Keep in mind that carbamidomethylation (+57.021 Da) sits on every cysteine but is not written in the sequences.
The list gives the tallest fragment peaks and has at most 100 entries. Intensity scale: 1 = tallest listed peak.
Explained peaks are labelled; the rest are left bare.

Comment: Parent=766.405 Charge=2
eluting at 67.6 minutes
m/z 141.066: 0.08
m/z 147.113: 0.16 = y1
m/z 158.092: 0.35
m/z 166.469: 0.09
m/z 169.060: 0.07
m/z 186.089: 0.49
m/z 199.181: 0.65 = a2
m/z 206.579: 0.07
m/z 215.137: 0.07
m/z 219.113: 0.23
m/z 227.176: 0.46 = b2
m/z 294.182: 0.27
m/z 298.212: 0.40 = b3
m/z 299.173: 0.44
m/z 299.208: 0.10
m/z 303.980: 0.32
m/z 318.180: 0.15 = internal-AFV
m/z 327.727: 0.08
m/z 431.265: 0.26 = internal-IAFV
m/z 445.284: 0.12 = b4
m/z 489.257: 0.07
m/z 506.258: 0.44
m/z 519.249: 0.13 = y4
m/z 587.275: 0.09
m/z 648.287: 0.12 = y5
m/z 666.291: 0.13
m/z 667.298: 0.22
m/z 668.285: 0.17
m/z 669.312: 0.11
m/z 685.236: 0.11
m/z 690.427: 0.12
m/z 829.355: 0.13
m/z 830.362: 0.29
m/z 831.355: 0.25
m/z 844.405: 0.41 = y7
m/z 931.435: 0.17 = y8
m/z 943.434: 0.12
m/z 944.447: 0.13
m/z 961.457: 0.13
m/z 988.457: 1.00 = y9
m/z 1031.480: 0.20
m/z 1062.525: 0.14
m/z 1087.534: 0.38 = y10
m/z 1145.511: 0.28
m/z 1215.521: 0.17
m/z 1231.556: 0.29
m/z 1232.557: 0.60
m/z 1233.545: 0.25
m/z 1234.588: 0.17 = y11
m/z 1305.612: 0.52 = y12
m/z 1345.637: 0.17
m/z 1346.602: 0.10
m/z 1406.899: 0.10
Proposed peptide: IIAFVGSPVEDQEK
How sure: near certain, 99%
Theoretical neutral mass: 1530.7930 Da | Matched intensity: 41% | Bonds covered: 9 of 13 | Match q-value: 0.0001 | Source protein: 26S proteasome non-ATPase regulatory subunit 4 (psmd4b, Q561Y1) | Organism: Danio rerio | Residues the ladder does not order: P8-V9, D11-E13
Likely interfering peptide: NALSNSLYCPDFK, charge 2, m/z 764.86; its peaks: 186.089 b2, 294.182 y2, 299.173 b3, 506.258 y4, 587.275 b6, 666.291 y5, 829.355 y6

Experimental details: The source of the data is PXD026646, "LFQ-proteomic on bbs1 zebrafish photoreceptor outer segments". Organism of origin: Danio rerio. Enzyme used for proteolysis: trypsin. Precursors were fragmented using HCD; instrument: Q Exactive HF.